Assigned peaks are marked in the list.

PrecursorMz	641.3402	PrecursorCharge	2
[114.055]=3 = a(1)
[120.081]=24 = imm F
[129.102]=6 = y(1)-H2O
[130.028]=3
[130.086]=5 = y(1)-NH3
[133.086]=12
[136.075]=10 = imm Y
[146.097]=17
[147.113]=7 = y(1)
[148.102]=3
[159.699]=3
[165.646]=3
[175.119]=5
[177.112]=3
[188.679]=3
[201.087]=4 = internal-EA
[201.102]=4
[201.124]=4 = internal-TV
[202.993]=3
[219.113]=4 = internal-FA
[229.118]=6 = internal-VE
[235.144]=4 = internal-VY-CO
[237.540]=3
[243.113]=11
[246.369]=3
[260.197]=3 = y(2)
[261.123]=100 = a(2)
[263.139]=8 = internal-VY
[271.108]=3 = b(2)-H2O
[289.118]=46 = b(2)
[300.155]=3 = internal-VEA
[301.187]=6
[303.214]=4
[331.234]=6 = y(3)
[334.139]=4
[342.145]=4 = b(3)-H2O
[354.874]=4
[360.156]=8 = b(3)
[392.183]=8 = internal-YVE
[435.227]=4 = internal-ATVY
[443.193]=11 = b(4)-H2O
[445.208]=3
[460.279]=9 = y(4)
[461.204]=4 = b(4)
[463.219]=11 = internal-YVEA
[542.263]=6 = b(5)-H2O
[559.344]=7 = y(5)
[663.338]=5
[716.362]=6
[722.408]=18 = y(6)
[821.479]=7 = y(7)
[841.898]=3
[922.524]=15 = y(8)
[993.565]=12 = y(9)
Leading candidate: [+26.0157]-DFATVYVEAIK (prob. 0.70); else something else (prob. 0.30)
Observed mass: 1280.666 Da

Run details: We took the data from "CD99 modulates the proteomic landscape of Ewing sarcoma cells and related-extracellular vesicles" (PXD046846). The biological material was derived from Homo sapiens. Recorded for this sample: strain: TC-71; material: extracellular vesicles from cell culture medium; health: Ewing sarcoma; medium: IMDM with 10% vesicle-depleted fetal bovine serum; time: 24 h conditioning; extract: RIPA lysate, tryptic digest. Proteins were subjected to digestion with trypsin. Instrument | Q Exactive.